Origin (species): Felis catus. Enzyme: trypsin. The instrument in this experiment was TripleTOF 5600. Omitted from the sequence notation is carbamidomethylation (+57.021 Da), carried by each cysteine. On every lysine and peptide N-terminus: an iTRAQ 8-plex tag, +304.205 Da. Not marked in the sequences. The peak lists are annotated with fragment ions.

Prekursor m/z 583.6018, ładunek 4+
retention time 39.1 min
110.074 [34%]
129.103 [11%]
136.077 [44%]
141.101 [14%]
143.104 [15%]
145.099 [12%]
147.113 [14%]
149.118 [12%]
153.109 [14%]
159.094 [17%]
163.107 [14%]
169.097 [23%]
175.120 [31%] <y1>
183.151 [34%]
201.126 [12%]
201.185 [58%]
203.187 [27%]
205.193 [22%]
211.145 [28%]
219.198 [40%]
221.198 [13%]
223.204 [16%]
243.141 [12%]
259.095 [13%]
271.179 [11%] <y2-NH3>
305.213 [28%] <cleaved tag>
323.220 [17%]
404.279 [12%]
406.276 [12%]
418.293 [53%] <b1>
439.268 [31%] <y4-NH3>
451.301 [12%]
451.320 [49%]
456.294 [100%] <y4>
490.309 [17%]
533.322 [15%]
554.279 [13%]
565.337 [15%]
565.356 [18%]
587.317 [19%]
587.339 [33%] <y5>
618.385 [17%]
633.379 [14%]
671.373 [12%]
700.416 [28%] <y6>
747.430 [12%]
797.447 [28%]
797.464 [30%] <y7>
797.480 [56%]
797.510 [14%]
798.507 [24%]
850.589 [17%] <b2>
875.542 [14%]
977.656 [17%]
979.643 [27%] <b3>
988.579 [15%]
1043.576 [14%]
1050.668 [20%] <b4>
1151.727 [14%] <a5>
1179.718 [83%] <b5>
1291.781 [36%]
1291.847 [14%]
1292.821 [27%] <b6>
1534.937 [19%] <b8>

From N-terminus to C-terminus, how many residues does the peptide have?
A total of 15 residues.

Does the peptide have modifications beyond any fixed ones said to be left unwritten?
Negative.

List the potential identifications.
LKEAELLEPLMPAIR [0.99]

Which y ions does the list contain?
y1, y4, y5, y6 and y7.

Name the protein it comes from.
Coatomer subunit beta (COPB1, A0ABI7YNT6), residues 127 to 141.

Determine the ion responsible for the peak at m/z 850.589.
At m/z 850.589 the ion is b2, which denotes the first 2 residues (LK), charge 1+.

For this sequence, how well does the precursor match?
Calc. m/z 583.6037, error -3.3 ppm.